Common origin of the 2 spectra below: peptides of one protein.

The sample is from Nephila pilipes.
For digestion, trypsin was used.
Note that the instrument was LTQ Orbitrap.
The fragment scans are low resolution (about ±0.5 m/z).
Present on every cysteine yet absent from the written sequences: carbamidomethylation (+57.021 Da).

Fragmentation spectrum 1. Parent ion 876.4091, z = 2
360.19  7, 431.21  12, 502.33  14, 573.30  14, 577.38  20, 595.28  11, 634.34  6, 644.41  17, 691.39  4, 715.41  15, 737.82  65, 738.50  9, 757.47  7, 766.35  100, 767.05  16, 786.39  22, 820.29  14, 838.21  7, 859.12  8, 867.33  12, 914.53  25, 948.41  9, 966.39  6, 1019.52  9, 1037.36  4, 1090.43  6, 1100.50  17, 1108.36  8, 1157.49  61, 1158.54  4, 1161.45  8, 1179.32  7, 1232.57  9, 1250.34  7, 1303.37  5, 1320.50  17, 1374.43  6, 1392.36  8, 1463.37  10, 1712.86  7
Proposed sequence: GYGPGYGGEGAAAAAAAAGGR
Conf.: 99%
Close rivals: none
Annotation: 766.35 y(19)++, 737.82 y(18)++, 1157.49 y(15)+, 914.53 y(12)+, 786.39 y(10)+, 577.38 b(6)-H2O+, 644.41 y(8)+, 1100.50 y(14)+, 1320.50 y(16)+, 715.41 y(9)+, 820.29 b(9)-H2O+, 573.30 y(7)+, 502.33 y(6)+, 867.33 precursor-H2O++, 431.21 y(5)+, 595.28 b(6)+, 948.41 b(11)-H2O+, 1019.52 b(12)-H2O+, 1232.57 b(15)-H2O+, 1161.45 b(14)-H2O+, 1392.36 b(17)+, 1108.36 b(13)+, 360.19 y(4)+, 757.47 y(19)-H2O++, 1179.32 b(14)+, 1250.34 b(15)+, 838.21 b(9)+, 1090.43 b(13)-H2O+, 1374.43 b(17)-H2O+, 634.34 b(7)-H2O+, 966.39 b(11)+, 1037.36 b(12)+, 1158.54 y(15)+ isotope, 691.39 b(8)-H2O+

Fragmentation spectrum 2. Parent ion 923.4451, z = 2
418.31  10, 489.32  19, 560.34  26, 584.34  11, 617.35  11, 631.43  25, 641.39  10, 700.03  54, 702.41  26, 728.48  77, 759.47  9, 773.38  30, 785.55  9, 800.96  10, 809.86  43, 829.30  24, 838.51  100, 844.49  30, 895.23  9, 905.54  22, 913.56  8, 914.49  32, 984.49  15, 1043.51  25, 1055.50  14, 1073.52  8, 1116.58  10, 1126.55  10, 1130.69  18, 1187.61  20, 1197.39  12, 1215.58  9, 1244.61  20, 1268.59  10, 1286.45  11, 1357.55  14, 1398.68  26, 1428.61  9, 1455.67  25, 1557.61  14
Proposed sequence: GIGYGPGGGSGAAAAAAAAEGGR
Conf.: 99%
Close rivals: none
Annotation: 838.51 y(21)++, 728.48 y(19)++, 700.03 y(18)++, 809.86 y(20)++, 914.49 precursor-H2O++, 844.49 y(10)+, 773.38 y(9)+, 702.41 y(8)+, 560.34 y(6)+, 1398.68 y(18)+, 631.43 y(7)+, 1455.67 y(19)+, 1043.51 y(13)+, 1187.61 y(15)+, 1244.61 y(16)+, 489.32 y(5)+, 1130.69 y(14)+, 984.49 b(13)-H2O+, 1357.55 b(18)+, 1055.50 b(14)-H2O+, 1557.61 b(20)+, 584.34 b(7)-H2O+, 1126.55 b(15)-H2O+, 800.96 y(20)-H2O++, 641.39 b(8)-H2O+, 418.31 y(4)+, 1268.59 b(17)-H2O+, 1116.58 a(15)+, 1215.58 b(16)+, 1428.61 b(19)+, 895.23 y(22)++, 1073.52 b(14)+

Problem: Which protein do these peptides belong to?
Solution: Major ampullate spidroin 3B variant 1 (MaSp3B1, A0A8X6QY90).

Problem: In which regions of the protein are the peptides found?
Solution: GIGYGPGGGSGAAAAAAAAEGGR (295-317), GYGPGYGGEGAAAAAAAAGGR (1036-1056).

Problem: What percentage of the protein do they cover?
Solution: Sequence coverage is 4% (44 of 1168 residues).